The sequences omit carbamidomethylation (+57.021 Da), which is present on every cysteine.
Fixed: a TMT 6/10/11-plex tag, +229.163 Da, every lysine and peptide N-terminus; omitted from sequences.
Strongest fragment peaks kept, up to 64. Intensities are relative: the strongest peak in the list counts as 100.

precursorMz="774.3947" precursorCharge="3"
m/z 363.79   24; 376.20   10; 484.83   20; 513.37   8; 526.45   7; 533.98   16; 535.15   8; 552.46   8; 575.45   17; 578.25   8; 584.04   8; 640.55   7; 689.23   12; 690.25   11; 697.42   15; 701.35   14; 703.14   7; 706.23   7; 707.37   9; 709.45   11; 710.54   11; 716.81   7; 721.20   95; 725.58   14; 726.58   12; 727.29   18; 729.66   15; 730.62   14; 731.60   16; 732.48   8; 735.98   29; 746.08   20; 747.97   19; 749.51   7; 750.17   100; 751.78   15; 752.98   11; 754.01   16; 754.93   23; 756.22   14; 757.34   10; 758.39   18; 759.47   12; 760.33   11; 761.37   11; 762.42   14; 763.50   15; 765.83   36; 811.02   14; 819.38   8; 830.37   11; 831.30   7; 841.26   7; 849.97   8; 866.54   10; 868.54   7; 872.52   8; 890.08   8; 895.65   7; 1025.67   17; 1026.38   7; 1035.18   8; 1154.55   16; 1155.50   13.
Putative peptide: GS[Phospho]RVDIETPNLEGTLTGPR [high]; alternatively GSRVDIET[Phospho]PNLEGTLTGPR [very low]
Mass error: -0.2 ppm
Share of listed intensity explained: 21%
Taxon: Homo sapiens
Stretches of unproven order: G1-V4, I6-E7, P9-L11, G13-T14, L15-G17, P18-R19
Annotated peaks for the first candidate: [(363.79, "b5-H3PO4(2+)"), (484.83, "b7-H3PO4(2+)"), (533.98, "b7(2+)"), (584.04, "b9-H3PO4(2+)"), (697.42, "b11-H3PO4(2+)"), (701.35, "y7"), (709.45, "b4"), (749.51, "y14(2+)"), (811.02, "b12(2+)"), (830.37, "y8"), (831.30, "y8 iso1"), (841.26, "b14-H3PO4(2+)"), (890.08, "b14(2+)"), (1025.67, "b17(2+)"), (1154.55, "y11"), (1155.50, "y11 iso1")]

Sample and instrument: This sample is of Homo sapiens origin. The sample: material: liver biopsy; clinical group: chronic hepatitis C virus infection; treatment: before and after direct-acting antiviral therapy mixed in TMT plex. The instrument used was Orbitrap Fusion. MS2 resolution: low (0.5 m/z tolerance).